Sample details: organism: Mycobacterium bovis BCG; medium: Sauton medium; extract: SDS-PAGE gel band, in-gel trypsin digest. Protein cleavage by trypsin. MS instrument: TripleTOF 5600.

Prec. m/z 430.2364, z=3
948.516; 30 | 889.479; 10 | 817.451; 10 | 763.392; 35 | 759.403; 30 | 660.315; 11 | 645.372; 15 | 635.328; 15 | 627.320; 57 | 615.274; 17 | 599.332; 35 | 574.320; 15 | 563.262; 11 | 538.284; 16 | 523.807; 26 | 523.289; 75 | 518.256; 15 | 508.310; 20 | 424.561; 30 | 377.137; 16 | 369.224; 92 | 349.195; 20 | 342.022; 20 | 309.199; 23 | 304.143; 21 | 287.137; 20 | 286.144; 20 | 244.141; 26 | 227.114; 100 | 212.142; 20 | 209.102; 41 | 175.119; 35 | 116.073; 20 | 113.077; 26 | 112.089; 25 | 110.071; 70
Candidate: SRPATGGHRPPR
Probability correct: 90%
Elemental formula: C53H89N23O15
Monoisotopic mass: 1287.6908 Da
Matched intensity: 55%
Bond coverage: 5 of 11
Residues whose order the peaks leave open: S1-R2, A4-G7, H8-R9
Peak assignments:
948.516; 30 (y9) | 889.479; 10 (none) | 817.451; 10 (none) | 763.392; 35 (none) | 759.403; 30 (y7-NH3) | 660.315; 11 (none) | 645.372; 15 (none) | 635.328; 15 (none) | 627.320; 57 (b7) | 615.274; 17 (none) | 599.332; 35 (none) | 574.320; 15 (none) | 563.262; 11 (none) | 538.284; 16 (none) | 523.807; 26 (none) | 523.289; 75 (y10++) | 518.256; 15 (none) | 508.310; 20 (none) | 424.561; 30 (precursor-NH3+++) | 377.137; 16 (none) | 369.224; 92 (y3) | 349.195; 20 (y10+++) | 342.022; 20 (none) | 309.199; 23 (none) | 304.143; 21 (none) | 287.137; 20 (internal ATGG) | 286.144; 20 (none) | 244.141; 26 (b2) | 227.114; 100 (b2-NH3) | 212.142; 20 (none) | 209.102; 41 (none) | 175.119; 35 (y1) | 116.073; 20 (none) | 113.077; 26 (none) | 112.089; 25 (none) | 110.071; 70 (imm. H)